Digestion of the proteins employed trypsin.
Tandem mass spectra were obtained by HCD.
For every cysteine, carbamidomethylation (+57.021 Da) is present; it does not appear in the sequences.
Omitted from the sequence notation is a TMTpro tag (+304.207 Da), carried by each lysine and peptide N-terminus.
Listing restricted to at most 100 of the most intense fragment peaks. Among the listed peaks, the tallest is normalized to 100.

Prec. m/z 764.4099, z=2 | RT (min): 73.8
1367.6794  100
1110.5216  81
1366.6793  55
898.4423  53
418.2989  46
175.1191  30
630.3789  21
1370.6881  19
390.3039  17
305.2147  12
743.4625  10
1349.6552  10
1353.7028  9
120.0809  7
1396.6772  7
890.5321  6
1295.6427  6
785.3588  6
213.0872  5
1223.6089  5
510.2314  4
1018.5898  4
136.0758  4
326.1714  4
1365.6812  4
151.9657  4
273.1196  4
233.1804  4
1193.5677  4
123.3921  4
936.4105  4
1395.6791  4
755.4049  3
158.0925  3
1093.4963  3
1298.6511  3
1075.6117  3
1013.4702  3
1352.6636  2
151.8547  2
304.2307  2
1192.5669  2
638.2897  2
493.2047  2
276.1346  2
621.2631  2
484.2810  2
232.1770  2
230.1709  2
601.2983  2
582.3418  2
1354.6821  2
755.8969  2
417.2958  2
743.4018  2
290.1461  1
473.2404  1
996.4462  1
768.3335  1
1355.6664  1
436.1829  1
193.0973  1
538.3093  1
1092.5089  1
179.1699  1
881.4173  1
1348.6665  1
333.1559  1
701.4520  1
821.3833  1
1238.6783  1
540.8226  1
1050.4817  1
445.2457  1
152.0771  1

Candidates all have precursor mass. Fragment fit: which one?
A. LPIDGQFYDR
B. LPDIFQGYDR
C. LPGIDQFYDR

The answer is LPDIFQGYDR, option B. b and y ions matched in the spectrum: 10 for A, 16 for B and 8 for C.

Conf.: 0.99
Annotation: y_1+ +R at 175.1191, y_2+ +D at 290.1461, y_4+ +GY at 510.2314, y_5+ +Q at 638.2897, y_6+ +F at 785.3588, y_7+ +I at 898.4423, y_8+ +D at 1013.4702, y_9+ +P at 1110.5216, b_1+ +L at 418.2989, b_3+ +PD at 630.3789, b_4+ +I at 743.4625, b_5+ +F at 890.5321, b_6+ +Q at 1018.5898, b_7+ +G at 1075.6117, b_8+ +Y at 1238.6783, b_9+ +D at 1353.7028, y_1-NH3+ at 158.0925, y_2-NH3+ at 273.1196, y_3-NH3+ at 436.1829, y_4-NH3+ at 493.2047, y_5-NH3+ at 621.2631, y_6-NH3+ at 768.3335, y_7-NH3+ at 881.4173, y_8-NH3+ at 996.4462, y_9-H2O+ at 1092.5089, y_9-NH3+ at 1093.4963, a_1+ at 390.3039, p-H2O++ at 755.4049, p-NH3++ at 755.8969, int. PD at 213.0872, int. FQ at 276.1346, int. PDI at 326.1714, int. FQG at 333.1559, int. PDIF at 473.2404, int. PDIFQ at 601.2983, imm(F) at 120.0809, imm(Y) at 136.0758, whole tag at 305.2147